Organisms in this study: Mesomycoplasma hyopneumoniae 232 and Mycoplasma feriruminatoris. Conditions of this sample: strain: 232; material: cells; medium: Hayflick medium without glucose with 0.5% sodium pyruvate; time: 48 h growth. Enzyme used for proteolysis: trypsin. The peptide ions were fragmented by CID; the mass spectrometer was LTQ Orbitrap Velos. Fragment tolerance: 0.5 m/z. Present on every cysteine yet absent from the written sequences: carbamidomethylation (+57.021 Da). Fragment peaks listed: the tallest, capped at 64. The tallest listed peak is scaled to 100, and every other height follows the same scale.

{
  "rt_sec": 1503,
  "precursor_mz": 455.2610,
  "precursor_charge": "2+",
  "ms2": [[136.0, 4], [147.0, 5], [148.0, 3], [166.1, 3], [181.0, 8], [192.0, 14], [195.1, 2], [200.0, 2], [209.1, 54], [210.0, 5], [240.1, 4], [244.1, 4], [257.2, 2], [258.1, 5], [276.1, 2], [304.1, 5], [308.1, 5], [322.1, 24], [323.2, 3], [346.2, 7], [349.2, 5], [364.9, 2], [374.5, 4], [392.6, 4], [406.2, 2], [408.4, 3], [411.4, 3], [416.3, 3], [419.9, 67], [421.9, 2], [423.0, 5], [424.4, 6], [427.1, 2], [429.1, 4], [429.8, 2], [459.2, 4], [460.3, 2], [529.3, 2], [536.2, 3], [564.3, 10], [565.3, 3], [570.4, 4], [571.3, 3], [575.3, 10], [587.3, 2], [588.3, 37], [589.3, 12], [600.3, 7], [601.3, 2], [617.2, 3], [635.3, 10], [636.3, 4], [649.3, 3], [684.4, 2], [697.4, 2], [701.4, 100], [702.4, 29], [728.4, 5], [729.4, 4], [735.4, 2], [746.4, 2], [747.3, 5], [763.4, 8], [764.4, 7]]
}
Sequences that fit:
1. AHLEIAQK [99%]
Mods: none
Molecular formula: C40H68N12O12
Share of listed intensity explained: 74%
Cleavages seen: 7 of 7
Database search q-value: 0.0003
Species: Mesomycoplasma hyopneumoniae
Precursor neutral mass: 908.507 Da
Residues whose order the peaks leave open: none
Labelled peaks:
* 147.0 = y1
* 181.0 = a2
* 192.0 = b2-17
* 209.1 = b2
* 258.1 = y2-17
* 304.1 = b3-18
* 322.1 = b3
* 346.2 = y3
* 419.9 = y7^2
* 459.2 = y4
* 564.3 = b5
* 565.3 = b5 iso1
* 570.4 = y5-18
* 588.3 = y5
* 589.3 = y5 iso1
* 617.2 = b6-18
* 635.3 = b6
* 636.3 = b6 iso1
* 701.4 = y6
* 702.4 = y6 iso1
* 746.4 = b7-17
* 763.4 = b7